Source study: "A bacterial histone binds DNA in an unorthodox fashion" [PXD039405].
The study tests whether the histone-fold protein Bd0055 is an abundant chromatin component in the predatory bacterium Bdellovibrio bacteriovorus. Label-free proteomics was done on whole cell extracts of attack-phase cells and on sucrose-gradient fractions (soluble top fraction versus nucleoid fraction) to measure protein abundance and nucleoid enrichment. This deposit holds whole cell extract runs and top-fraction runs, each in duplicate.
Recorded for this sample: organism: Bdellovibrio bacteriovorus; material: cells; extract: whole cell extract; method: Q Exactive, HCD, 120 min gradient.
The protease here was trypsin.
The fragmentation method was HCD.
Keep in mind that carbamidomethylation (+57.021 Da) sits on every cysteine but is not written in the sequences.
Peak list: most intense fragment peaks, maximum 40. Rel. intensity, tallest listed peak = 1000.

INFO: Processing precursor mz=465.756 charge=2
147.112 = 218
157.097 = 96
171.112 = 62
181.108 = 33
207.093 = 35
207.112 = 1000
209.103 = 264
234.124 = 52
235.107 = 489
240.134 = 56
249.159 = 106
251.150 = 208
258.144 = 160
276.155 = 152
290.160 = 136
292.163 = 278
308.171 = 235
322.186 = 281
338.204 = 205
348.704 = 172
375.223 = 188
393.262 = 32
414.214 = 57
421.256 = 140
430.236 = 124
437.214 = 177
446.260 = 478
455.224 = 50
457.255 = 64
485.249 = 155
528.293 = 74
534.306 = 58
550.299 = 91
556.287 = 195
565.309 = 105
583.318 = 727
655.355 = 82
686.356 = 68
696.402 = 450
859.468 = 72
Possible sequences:
  AYIHAVEK (prob. 0.99)
Mods: none; Molecular formula: C43H67N11O12; Calculated mass: 929.4971 Da; Explained intensity: 88%; Protein: Large ribosomal subunit protein bL20 (rplT, Q6MMK3); Protein positions: 31-38; Taxon: Bdellovibrio bacteriovorus; Neutral mass: 929.497 Da; Residues the ladder does not order: none
Fragment ions:
147.112 = 218 (y1)
157.097 = 96 (unknown)
171.112 = 62 (internal-AV)
181.108 = 33 (internal-HA-28)
207.093 = 35 (unknown)
207.112 = 1000 (a2)
209.103 = 264 (internal-HA)
234.124 = 52 (b4-18(2+))
235.107 = 489 (b2)
240.134 = 56 (unknown)
249.159 = 106 (unknown)
251.150 = 208 (internal-IH)
258.144 = 160 (y2-18)
276.155 = 152 (y2)
290.160 = 136 (unknown)
292.163 = 278 (y5(2+))
308.171 = 235 (internal-HAV)
322.186 = 281 (internal-IHA)
338.204 = 205 (unknown)
348.704 = 172 (y6(2+))
375.223 = 188 (y3)
393.262 = 32 (unknown)
414.214 = 57 (internal-YIH)
421.256 = 140 (internal-IHAV)
430.236 = 124 (y7(2+))
437.214 = 177 (internal-HAVE)
446.260 = 478 (y4)
455.224 = 50 (unknown)
457.255 = 64 (a4)
485.249 = 155 (b4)
528.293 = 74 (a5)
534.306 = 58 (unknown)
550.299 = 91 (unknown)
556.287 = 195 (b5)
565.309 = 105 (y5-18)
583.318 = 727 (y5)
655.355 = 82 (b6)
686.356 = 68 (unknown)
696.402 = 450 (y6)
859.468 = 72 (y7)